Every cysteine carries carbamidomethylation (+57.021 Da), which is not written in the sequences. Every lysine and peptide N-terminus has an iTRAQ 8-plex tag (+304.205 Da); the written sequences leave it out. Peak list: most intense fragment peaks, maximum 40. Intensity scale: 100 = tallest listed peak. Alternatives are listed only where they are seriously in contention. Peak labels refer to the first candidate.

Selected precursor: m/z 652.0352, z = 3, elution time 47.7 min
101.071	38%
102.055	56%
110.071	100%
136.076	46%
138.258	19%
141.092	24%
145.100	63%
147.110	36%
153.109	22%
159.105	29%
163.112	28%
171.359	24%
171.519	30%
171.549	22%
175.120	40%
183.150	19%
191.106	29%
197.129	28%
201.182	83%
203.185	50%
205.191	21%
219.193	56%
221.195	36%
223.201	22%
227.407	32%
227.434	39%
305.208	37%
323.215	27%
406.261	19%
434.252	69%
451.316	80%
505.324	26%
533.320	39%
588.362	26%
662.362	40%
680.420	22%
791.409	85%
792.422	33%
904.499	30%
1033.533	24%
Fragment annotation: y1 +K (451.316) | y3 +TQ (680.420) | b1 +E (434.252) | b2 +V (533.320) | b3 +E (662.362) | b4 +E (791.409) | b5 +L (904.499) | b6 +E (1033.533) | a1 (406.261) | a2 (505.324) | imm. Q (101.071) | imm. E (102.055) | cleaved tag (305.208)
Likeliest peptide: EVEELEQLTQK (prob. 99%)
Modifications: only the fixed ones; Chemical formula: C71[13C]14H144N20[15N]2O29; Matched intensity: 36%; Cleavages seen: 8 of 10; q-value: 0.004; Precursor neutral mass: 1953.084 Da; Stretches of unproven order: Q7-L8, T9-Q10

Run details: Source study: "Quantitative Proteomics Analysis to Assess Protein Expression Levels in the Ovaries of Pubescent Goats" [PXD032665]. organism=Capra hircus. Sample details: strain: Anhui white goat; material: ovary; itraq mix: prepubertal and pubertal ovaries. The digesting enzyme was trypsin. Acquisition was done on Q Exactive HF.